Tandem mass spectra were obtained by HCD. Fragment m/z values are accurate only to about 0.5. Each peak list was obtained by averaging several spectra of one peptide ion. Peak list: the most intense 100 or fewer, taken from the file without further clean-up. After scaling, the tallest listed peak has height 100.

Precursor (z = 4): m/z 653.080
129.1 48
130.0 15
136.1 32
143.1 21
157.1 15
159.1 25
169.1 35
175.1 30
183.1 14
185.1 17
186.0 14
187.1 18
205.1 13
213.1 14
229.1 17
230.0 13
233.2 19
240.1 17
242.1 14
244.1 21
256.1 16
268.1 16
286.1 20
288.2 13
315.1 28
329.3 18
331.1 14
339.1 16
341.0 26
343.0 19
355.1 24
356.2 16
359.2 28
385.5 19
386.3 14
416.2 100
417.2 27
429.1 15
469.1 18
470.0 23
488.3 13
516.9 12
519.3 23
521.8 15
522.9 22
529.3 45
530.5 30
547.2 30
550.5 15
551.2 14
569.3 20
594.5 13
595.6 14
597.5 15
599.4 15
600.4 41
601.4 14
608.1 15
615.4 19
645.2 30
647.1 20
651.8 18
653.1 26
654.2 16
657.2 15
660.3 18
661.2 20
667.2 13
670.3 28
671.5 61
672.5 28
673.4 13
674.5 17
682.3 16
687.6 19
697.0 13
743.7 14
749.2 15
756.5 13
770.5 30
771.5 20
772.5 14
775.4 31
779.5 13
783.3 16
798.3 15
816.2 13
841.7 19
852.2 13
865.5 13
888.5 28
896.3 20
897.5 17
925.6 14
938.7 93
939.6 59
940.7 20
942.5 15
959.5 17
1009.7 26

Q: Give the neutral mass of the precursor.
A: Take the m/z, subtract 1.00728, multiply what remains by 4, and you get 2608.291 Da.

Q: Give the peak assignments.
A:
136.1 imm(Y)
175.1 y1
233.2 b2-H3PO4
288.2 y2
331.1 b2
359.2 y3
416.2 y4
417.2 y4 iso1
529.3 y5
547.2 b5-H3PO4
600.4 y6
601.4 y6 iso1
645.2 b5
660.3 b6-H3PO4
671.5 y7
672.5 y7 iso1
770.5 y8
775.4 b7-H3PO4
841.7 y9
888.5 b8-H3PO4
938.7 y10
939.6 y10 iso1
959.5 b9-H3PO4
1009.7 y11

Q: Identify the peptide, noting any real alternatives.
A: S[Phospho]YSNLLDLATGAADQAPAVAALGALR
Confidence: 0.85
Close rivals: SYS[Phospho]NLLDLATGAADQAPAVAALGALR (confidence 0.15)